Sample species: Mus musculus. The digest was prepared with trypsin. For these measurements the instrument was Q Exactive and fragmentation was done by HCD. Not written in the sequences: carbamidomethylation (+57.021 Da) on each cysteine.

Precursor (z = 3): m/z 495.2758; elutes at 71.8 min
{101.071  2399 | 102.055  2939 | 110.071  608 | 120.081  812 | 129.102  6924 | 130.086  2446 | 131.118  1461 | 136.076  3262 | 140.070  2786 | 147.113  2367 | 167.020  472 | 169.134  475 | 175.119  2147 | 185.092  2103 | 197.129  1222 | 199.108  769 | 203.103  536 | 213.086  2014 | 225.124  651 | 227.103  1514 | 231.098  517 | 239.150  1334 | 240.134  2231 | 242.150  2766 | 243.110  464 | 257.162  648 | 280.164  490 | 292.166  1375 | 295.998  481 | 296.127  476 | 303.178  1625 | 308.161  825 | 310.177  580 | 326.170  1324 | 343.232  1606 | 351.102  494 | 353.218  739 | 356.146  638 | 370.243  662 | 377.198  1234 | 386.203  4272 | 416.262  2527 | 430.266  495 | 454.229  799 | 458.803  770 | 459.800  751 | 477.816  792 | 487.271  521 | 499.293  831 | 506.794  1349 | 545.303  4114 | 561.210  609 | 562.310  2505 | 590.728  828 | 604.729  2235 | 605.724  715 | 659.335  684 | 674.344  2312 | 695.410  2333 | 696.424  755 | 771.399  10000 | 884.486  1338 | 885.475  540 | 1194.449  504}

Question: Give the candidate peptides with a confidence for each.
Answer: {"ETLQKLPEEIQR": "99%"}

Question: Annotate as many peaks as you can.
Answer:
175.119  y1
303.178  y2
416.262  y3
545.303  y4
674.344  y5
771.399  y6
386.203  y6^2+
884.486  y7
506.794  y8^2+
231.098  b2
377.198  y6-H2O^2+
562.310  y9-NH3^2+
213.086  b2-H2O
326.170  b3-H2O
454.229  b4-H2O
695.410  b6-H2O
102.055  a1
203.103  a2
199.108  int(PE-CO)
227.103  int(PE)
242.150  int(LQ)
257.162  int(QK)
356.146  int(PEE)
370.243  int(LQK)
101.071  Imm-Q

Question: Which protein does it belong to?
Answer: Mannosyl-oligosaccharide 1,2-alpha-mannosidase IA (Man1a1, P45700), residues 139 to 150; number of other genes with the same peptide: 1.